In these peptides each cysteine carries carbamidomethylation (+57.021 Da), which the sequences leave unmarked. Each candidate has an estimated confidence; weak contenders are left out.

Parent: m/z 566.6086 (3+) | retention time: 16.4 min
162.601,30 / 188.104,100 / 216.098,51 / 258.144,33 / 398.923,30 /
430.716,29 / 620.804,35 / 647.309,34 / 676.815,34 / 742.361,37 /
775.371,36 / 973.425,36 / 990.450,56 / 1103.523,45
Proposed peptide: NTIEHLTNQQNEEK - 90%
Chemical formula: C69H112N22O28; Calculated mass: 1696.8016 Da; Error: +1.4 ppm; Bonds covered: 6 of 13; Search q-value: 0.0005
Peak identities:
188.104: a2+
216.098: b2+
258.144: y2-H2O+
620.804: y10++
647.309: y5+
676.815: y11-NH3++
775.371: y6+
973.425: y8-NH3+
990.450: y8+
1103.523: y9+

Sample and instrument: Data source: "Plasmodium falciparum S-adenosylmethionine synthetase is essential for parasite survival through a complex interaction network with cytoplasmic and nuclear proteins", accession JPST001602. Sample conditions: organism: Plasmodium falciparum; strain: NF54; extract: streptavidin pull-down of biotinylated proteins; method: nanoLC-MS/MS Orbitrap Exploris 480 DDA positive mode. Digestion: trypsin. Fragmentation type: HCD.